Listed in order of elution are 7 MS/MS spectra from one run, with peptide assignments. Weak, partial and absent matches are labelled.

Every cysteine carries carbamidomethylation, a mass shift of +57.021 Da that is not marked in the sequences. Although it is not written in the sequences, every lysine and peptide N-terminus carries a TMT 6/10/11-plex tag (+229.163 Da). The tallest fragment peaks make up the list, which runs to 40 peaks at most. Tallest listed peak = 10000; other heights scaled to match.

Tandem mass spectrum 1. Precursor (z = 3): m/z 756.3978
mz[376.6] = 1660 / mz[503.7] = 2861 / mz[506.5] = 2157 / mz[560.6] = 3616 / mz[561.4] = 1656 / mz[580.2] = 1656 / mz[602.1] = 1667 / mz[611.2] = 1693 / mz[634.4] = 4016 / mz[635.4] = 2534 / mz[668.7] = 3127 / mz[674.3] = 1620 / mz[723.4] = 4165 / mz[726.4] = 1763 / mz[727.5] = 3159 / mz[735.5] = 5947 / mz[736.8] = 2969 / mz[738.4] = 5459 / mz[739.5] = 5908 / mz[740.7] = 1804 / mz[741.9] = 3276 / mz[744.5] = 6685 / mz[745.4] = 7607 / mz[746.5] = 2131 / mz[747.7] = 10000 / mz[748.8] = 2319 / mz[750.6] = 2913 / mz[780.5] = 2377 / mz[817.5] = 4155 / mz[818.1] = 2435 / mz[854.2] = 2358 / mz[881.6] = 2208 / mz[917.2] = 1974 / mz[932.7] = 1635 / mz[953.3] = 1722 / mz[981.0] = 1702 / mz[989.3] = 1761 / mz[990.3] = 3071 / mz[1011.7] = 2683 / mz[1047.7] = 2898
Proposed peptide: IHNAN(deam)PELTDGQIQAM(ox)LR (confidence 0.50) or IHN(deam)ANPELTDGQIQAM(ox)LR (confidence 0.45)
Too few site-determining ions to place the modification firmly.
Measured neutral mass: 2266.172 Da
Peak identities, assuming the first:
m/z 506.5: y4
m/z 560.6: b8++
m/z 602.1: b9-H2O++
m/z 611.2: b9++
m/z 634.4: y5
m/z 668.7: b10++
m/z 744.5: y13++
m/z 747.7: y6
m/z 748.8: y6 13C
m/z 750.6: precursor-H2O+++
m/z 780.5: b5
m/z 817.5: b13++
m/z 881.6: b14++
m/z 917.2: b15++
m/z 932.7: y8
m/z 1047.7: y9

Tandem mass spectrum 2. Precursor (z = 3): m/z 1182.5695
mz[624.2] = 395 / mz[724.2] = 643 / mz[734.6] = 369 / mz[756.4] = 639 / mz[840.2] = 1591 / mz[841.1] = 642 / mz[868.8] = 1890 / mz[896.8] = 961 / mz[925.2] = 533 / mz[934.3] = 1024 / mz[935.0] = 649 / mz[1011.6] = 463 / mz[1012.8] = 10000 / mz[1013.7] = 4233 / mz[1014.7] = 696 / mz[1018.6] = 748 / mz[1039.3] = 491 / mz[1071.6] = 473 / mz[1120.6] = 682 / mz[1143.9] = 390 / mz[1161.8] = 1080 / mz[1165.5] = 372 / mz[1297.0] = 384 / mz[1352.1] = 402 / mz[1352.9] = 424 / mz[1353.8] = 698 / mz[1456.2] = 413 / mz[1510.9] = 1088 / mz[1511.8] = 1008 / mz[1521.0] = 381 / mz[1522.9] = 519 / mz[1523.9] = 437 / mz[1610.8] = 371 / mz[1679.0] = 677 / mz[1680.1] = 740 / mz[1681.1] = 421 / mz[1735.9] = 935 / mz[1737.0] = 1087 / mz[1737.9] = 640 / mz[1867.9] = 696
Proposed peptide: N(deam)SMHVDM(ox)ADEAYSIGPAPSQQSYLAMEK (confidence 0.20) or N(deam)SM(ox)HVDMADEAYSIGPAPSQQSYLAMEK (confidence 0.20) or NSMHVDM(ox)ADEAYSIGPAPSQQSYLAMEK at M+1 (confidence 0.15) or another sequence or form (confidence 0.45)
Measured neutral mass: 3544.687 Da
Peak identities, assuming the first:
m/z 840.2: y13++
m/z 868.8: y14++
m/z 896.8: b14-H2O++
m/z 925.2: y15++
m/z 934.3: b15++
m/z 1018.6: b17++
m/z 1510.9: y11
m/z 1511.8: y11 13C
m/z 1610.8: b12
m/z 1679.0: y13
m/z 1680.1: y13 13C
m/z 1735.9: y14
m/z 1737.0: y14 13C
m/z 1867.9: b15

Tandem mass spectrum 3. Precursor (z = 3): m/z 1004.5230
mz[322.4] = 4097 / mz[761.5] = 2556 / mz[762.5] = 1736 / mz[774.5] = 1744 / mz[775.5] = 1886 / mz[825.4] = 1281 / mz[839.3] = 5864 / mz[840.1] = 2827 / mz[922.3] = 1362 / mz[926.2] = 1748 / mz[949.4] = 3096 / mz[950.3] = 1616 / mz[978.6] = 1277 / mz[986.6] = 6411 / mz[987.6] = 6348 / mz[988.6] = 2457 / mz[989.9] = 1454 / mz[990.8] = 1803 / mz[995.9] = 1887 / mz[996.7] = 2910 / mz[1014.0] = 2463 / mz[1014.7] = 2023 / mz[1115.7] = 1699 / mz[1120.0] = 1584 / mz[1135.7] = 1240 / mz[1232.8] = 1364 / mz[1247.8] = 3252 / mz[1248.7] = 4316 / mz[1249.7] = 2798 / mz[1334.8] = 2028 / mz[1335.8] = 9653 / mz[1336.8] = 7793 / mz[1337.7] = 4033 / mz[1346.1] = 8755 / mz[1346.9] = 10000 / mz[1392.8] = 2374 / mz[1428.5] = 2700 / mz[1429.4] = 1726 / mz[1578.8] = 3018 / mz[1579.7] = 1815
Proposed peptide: ITSENPDEGFKPSSGTVQELN(deam)FR (confidence 0.70) or another sequence or form (confidence 0.30)
Measured neutral mass: 3010.547 Da
Peak identities:
m/z 322.4: y2
m/z 774.5: b5
m/z 839.3: b11++
m/z 922.3: b13-H2O++
m/z 949.4: y15++
m/z 986.6: b7
m/z 1014.0: y16++
m/z 1115.7: b8
m/z 1120.0: y18++
m/z 1335.8: y12
m/z 1336.8: y12 13C
m/z 1346.1: b21++

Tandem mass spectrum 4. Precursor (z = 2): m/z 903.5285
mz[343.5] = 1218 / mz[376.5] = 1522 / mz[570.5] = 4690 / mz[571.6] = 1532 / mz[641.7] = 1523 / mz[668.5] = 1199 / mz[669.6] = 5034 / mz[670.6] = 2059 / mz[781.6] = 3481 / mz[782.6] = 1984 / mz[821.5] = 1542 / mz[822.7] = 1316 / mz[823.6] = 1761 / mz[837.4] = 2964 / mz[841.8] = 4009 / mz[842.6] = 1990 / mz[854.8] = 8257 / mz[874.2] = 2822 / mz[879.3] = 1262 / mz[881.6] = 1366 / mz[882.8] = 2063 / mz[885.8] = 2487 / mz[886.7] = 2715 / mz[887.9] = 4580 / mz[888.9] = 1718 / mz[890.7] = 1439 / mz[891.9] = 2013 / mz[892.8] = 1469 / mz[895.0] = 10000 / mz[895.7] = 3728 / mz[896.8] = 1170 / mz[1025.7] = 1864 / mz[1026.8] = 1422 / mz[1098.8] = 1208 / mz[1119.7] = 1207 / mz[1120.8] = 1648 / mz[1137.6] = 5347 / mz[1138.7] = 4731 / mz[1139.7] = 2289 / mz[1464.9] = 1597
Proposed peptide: ILNVP(ox)QDLYEK (confidence 0.75) or another sequence or form (confidence 0.25)
Measured neutral mass: 1805.042 Da
Peak identities:
m/z 343.5: b1
m/z 376.5: y1
m/z 570.5: b3
m/z 571.6: b3 13C
m/z 668.5: y3
m/z 669.6: b4
m/z 670.6: b4 13C
m/z 781.6: y4
m/z 782.6: b5
m/z 895.0: precursor-H2O++
m/z 1025.7: b7
m/z 1026.8: b7 13C
m/z 1119.7: y7-H2O
m/z 1120.8: b8-H2O
m/z 1137.6: y7

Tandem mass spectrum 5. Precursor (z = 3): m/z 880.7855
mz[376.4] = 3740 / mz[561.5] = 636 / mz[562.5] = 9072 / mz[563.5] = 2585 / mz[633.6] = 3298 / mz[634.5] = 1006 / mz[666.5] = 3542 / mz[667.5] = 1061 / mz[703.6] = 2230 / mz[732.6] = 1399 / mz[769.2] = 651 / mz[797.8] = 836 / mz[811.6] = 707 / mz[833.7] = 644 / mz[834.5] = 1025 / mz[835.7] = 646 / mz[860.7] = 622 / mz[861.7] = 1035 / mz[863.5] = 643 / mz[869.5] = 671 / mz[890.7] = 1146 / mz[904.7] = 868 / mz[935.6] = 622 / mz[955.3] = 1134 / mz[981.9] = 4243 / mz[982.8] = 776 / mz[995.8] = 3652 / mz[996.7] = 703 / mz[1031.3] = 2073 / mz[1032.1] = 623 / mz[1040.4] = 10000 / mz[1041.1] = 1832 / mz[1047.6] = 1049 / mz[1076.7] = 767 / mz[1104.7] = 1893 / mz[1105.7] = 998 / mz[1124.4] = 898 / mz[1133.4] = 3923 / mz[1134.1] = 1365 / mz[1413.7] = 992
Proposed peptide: YDSAPATDGSGTALGWT(fo)VAWK (confidence 0.80) or another sequence or form (confidence 0.20)
Measured neutral mass: 2639.335 Da
Peak identities:
m/z 376.4: y1
m/z 562.5: y2
m/z 563.5: y2 13C
m/z 633.6: y3
m/z 634.5: y3 13C
m/z 666.5: b4
m/z 667.5: b4 13C
m/z 703.6: b13-H2O++
m/z 732.6: y4
m/z 769.2: b14++
m/z 797.8: b15++
m/z 834.5: b6
m/z 835.7: b6 13C
m/z 861.7: y5
m/z 890.7: b16++
m/z 935.6: b7
m/z 955.3: b17++
m/z 995.8: b18-H2O++
m/z 1031.3: b19-H2O++
m/z 1040.4: b19++
m/z 1047.6: y6
m/z 1104.7: y7
m/z 1105.7: y7 13C
m/z 1124.4: b20-H2O++ or y20++
m/z 1133.4: b20++

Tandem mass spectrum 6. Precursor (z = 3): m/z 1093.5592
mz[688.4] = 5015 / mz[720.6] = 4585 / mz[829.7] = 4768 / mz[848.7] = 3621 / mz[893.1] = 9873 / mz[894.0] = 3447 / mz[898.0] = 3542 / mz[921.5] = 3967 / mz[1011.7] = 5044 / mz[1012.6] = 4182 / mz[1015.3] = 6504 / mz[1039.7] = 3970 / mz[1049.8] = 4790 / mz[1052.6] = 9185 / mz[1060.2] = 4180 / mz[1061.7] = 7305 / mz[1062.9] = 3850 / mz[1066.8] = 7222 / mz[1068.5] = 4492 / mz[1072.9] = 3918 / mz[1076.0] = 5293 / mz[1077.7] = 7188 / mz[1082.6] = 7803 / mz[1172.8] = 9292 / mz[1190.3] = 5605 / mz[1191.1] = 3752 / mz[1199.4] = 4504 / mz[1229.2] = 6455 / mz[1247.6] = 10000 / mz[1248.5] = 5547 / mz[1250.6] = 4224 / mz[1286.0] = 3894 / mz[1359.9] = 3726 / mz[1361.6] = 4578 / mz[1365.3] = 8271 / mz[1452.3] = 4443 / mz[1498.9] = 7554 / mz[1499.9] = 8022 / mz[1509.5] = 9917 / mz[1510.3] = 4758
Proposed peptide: VLYDAEISQIHQSVTDTN(deam)VILSMDNSR (confidence 0.40) or another sequence or form (confidence 0.60)
Measured neutral mass: 3277.656 Da
Peak identities:
m/z 1172.8: b19++
m/z 1229.2: b20++
m/z 1250.6: y11
m/z 1286.0: b21++
m/z 1361.6: b10
m/z 1365.3: y12
m/z 1452.3: b24++
m/z 1509.5: b25++

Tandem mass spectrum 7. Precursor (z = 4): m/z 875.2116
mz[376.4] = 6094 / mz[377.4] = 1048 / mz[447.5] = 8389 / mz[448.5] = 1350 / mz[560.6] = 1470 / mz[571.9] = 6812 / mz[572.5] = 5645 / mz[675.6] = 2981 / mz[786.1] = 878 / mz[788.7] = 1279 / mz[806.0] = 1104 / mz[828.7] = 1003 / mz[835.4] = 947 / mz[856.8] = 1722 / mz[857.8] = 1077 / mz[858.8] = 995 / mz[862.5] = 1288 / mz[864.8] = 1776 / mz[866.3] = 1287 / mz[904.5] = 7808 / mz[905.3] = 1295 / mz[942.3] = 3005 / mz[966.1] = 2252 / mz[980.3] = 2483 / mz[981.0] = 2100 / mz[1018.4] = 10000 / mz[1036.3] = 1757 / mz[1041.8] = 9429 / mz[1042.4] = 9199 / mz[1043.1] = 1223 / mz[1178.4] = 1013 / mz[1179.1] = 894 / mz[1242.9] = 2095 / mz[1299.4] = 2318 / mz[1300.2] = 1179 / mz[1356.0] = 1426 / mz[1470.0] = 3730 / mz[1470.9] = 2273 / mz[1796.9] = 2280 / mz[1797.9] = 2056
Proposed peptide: MADHYVPVPGGPNNN(deam)NYANVELILDIAK (confidence 0.20) or MADHYVPVPGGPNN(deam)NNYANVELILDIAK (confidence 0.20) or MADHYVPVPGGPN(deam)NNNYANVELILDIAK (confidence 0.20) or MADHYVPVPGGPNNNN(deam)YANVELILDIAK (confidence 0.15) or another sequence or form (confidence 0.25)
Too few site-determining ions to place the modification firmly.
Measured neutral mass: 3496.817 Da
Peak identities, assuming the first:
m/z 376.4: y1
m/z 377.4: y1 13C
m/z 447.5: y2
m/z 448.5: y2 13C
m/z 560.6: y3
m/z 571.9: b8++
m/z 675.6: y4
m/z 788.7: y5
m/z 1036.3: b17++
m/z 1178.4: b20++
m/z 1179.1: y20++
m/z 1242.9: y9
m/z 1299.4: b22++
m/z 1356.0: b23++
m/z 1470.0: b25++

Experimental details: Sample source (organism): Mus musculus. Sample conditions: strain: CL4 TCR transgenic BALB/c; material: CD8+ cytotoxic T cells; medium: IL-2 medium; extract: streptavidin pull-down of APEX2 biotinylated proteins. The protease here was trypsin. Data were collected with CID fragmentation on Orbitrap Fusion. Fragment m/z values are accurate only to about 0.5.